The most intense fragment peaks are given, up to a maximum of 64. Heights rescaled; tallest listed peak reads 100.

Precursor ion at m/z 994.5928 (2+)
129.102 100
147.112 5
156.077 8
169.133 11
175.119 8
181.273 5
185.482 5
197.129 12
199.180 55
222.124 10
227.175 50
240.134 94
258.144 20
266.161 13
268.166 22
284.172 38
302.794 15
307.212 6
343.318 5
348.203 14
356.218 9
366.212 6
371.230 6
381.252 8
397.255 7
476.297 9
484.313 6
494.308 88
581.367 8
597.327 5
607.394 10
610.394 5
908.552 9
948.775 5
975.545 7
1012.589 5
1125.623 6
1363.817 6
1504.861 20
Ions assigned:
147.11	y1
284.17	y2
397.26	y3
494.31	y4
607.39	y5
908.55	y8
1504.86	y14
227.18	b2
356.22	b3
484.31	b4
581.37	b5
129.10	y1-H2O
266.16	y2-H2O
476.30	y4-H2O
199.18	a2
169.13	internal PV-CO
197.13	internal PV
240.13	internal EK-H2O
258.14	internal EK
268.17	internal PVA
348.20	internal PLH
371.23	internal LEK
381.25	internal PVAI
597.33	internal PVAITD
Candidate: LLEKPVAITDTLSIPLHK - very high, 99%
PTMs: none
Theoretical neutral mass: 1987.1718 Da
Intensity explained: 86%
Backbone bonds with an ion: 10 of 17
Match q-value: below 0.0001
Taxon: Proteus mirabilis
Precursor neutral mass: 1987.171 Da
Residues whose order the peaks leave open: V6-D10, T11-S13

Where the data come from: The study's record names Candida albicans and Proteus mirabilis HI4320. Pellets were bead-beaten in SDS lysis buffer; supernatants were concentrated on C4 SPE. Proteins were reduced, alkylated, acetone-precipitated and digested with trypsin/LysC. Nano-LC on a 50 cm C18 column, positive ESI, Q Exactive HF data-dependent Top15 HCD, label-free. Experimental condition: strain: HI4320; medium: KBM cell culture medium; treatment: none (unconditioned medium); time: 5 h. Digested with trypsin. Acquisition instrument: Q Exactive HF.